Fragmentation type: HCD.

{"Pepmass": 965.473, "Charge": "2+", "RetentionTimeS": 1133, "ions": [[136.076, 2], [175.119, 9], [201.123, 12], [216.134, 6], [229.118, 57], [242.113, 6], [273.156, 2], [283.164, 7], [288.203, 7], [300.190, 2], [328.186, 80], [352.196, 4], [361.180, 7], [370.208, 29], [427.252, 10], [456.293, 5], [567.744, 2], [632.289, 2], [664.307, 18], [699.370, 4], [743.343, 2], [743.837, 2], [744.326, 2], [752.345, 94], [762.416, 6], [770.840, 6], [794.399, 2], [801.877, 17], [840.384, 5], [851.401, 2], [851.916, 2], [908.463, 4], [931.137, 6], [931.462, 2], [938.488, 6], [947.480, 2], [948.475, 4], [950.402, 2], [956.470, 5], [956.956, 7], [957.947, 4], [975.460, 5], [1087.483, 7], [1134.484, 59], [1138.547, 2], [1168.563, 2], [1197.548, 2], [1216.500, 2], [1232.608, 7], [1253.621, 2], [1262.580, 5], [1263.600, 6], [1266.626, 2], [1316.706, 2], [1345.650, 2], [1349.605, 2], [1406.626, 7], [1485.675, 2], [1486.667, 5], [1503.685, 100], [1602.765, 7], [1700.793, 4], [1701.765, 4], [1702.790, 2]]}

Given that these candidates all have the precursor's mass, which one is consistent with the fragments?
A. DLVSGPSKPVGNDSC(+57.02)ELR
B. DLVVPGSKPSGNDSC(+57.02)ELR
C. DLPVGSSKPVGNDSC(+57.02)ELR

B (DLVVPGSKPSGNDSC(+57.02)ELR).

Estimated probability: 0.99
Explained peaks: 1503.685 = y14 | 752.345 = y14²⁺ | 328.186 = b3 | 1134.484 = y10 | 229.118 = b2 | 370.208 = PGSK internal | 664.307 = y5 | 801.877 = y15²⁺ | 201.123 = a2 | 427.252 = b4 | 175.119 = y1 | 1406.626 = y13 | 956.956 = prec-NH3²⁺ | 1602.765 = y15 | 288.203 = y2 | 242.113 = PGS internal | 216.134 = SK internal | 1262.580 = y11 | 956.470 = prec-H2O²⁺ | 1486.667 = y14-NH3 | 743.837 = y14-NH3²⁺ | 950.402 = y8 | 1266.626 = b13 | 567.744 = y10²⁺ | 1349.605 = y12 | 1485.675 = y14-H2O | 273.156 = GSK internal | 743.343 = y14-H2O²⁺ | 300.190 = a3